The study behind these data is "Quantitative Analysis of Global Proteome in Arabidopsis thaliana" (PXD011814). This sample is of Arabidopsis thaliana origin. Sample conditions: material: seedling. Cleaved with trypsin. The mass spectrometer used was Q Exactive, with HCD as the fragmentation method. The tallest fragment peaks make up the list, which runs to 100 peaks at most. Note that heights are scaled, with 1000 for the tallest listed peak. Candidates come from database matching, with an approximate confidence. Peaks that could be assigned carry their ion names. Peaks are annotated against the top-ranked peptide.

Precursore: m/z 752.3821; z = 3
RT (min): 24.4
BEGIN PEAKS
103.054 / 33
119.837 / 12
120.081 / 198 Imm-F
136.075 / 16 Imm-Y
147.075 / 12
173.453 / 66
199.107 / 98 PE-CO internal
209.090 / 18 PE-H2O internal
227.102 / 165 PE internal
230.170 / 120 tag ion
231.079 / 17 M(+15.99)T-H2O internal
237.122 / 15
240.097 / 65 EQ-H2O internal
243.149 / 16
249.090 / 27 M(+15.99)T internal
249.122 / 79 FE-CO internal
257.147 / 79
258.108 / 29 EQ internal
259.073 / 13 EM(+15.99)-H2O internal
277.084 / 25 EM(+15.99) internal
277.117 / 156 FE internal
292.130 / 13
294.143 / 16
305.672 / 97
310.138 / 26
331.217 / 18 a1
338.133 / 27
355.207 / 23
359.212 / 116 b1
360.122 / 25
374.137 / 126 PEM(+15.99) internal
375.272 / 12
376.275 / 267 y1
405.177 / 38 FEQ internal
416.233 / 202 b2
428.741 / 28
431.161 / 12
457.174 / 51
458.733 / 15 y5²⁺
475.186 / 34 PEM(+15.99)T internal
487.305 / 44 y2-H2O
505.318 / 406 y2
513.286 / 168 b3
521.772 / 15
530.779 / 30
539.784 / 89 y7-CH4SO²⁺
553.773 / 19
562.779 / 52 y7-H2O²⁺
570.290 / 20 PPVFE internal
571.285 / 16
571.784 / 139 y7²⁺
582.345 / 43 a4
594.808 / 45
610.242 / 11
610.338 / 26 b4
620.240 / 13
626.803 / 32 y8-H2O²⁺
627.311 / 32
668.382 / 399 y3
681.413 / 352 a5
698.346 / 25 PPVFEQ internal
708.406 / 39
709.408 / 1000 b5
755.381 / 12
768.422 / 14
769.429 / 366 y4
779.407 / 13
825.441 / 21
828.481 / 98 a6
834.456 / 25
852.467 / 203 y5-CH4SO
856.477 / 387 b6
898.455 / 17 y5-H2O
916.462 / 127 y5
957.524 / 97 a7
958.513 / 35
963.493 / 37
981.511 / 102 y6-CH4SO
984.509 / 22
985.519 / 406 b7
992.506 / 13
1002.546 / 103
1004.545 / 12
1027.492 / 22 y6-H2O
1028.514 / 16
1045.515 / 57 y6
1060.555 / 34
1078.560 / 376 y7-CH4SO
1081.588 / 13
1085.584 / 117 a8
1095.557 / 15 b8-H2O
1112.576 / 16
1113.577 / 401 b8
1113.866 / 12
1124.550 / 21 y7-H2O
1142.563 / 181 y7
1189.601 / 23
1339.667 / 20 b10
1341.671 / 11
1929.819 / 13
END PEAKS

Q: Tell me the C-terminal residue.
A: Lysine, written K.

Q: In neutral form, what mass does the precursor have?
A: Multiplying (m/z − 1.00728) by 3 gives a neutral mass of 2254.124 Da.

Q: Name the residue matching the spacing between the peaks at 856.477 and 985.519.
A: For a gap of 129.042, the match is glutamate (E), with residue mass 129.043.

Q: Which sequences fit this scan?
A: {"(+229.16)-EGPPVFEQPEM(+15.99)TYEK(+229.16)": "99%"}

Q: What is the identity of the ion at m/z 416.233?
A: That's b2 at m/z 416.233, in other words the first 2 residues (EG), charge 1+.

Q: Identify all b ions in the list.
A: b1, b2, b3, b4, b5, b6, b7, b8 and b10.

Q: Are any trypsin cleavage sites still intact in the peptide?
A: No site was missed.